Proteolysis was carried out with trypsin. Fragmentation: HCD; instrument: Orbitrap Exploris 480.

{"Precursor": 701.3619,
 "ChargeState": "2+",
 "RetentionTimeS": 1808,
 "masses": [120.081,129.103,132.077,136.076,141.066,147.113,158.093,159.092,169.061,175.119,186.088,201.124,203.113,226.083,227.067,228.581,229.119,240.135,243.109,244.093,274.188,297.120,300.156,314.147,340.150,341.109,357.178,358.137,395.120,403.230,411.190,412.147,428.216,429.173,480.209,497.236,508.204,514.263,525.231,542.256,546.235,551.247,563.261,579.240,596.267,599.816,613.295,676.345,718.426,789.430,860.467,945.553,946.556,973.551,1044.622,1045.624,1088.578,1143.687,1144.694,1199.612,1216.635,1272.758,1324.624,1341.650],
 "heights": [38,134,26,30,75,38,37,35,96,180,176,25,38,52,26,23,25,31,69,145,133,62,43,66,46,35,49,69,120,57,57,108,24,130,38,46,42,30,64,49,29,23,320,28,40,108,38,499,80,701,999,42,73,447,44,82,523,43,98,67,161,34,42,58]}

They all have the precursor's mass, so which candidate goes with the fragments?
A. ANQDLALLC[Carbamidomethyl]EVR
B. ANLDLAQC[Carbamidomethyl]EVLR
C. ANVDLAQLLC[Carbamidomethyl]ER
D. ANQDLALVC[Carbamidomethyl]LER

It is A, ANQDLALLC[Carbamidomethyl]EVR. The b and y ion matches total 15 for A, 4 for B, 3 for C and 12 for D.

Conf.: 0.99
Labelled peaks:
158.09	a2+
169.06	b2-NH3+
175.12	y1+
186.09	b2+
201.12	int. DL-CO
229.12	int. DL
243.11	int. NQ
244.09	int. QD
274.19	y2+
297.12	b3-NH3+
300.16	int. DLA
314.15	b3+
357.18	int. QDL
358.14	int. NQD
403.23	y3+
412.15	b4-NH3+
428.22	int. QDLA
429.17	b4+
514.26	a5+
525.23	b5-NH3+
542.26	b5+
546.24	y4-NH3+
563.26	y4+
596.27	b6-NH3+
599.82	y10-H2O++
613.30	b6+
676.35	y5+
789.43	y6+
860.47	y7+
973.55	y8+
1088.58	y9+
1199.61	y10-NH3+
1216.64	y10+
Looks chimeric with: KQVVNIPSFIVR (2+, m/z 700.42): y6+ 718.43, y8+ 945.55, y9+ 1044.62, y10+ 1143.69